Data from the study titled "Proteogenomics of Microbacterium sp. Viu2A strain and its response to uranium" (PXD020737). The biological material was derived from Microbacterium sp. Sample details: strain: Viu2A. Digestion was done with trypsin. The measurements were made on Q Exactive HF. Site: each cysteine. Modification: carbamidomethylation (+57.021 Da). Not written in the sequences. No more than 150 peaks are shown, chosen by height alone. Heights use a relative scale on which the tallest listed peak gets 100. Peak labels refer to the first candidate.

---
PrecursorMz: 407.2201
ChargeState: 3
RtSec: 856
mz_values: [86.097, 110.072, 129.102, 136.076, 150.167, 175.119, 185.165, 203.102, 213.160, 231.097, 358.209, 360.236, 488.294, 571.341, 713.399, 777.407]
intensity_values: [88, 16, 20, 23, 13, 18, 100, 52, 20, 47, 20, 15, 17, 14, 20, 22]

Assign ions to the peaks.
y(1) 175.119
y(3) 360.236
y(4) 488.294
y(7) 777.407
b(2) 213.160
a(2) 185.165
internal TE-CO 203.102
internal TE 231.097
L/I immonium 86.097

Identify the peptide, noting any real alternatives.
* VLTEAAM[Oxidation]QGKR (prob. 99%)